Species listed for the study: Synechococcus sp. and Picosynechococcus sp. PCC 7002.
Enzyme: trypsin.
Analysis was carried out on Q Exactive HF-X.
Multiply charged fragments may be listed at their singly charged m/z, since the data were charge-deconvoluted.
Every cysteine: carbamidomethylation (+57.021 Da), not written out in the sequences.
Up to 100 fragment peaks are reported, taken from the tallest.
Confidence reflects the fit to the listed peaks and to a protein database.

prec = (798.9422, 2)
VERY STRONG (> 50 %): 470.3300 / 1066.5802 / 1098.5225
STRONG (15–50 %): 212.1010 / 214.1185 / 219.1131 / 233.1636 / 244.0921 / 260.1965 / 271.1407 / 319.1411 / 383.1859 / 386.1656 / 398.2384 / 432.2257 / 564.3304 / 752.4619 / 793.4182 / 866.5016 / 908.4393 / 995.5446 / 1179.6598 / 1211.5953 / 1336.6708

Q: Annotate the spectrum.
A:
- y2, 260.1965
- y4, 470.3300
- y7, 752.4619
- y8, 866.5016
- y9, 995.5446
- y10, 1066.5802
- y11, 1179.6598
- b2, 214.1185
- b3, 271.1407
- NP internal, 212.1010
- EN internal, 244.0921

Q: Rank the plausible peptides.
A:
1. VNGFLAENPNAPIIK (0.99)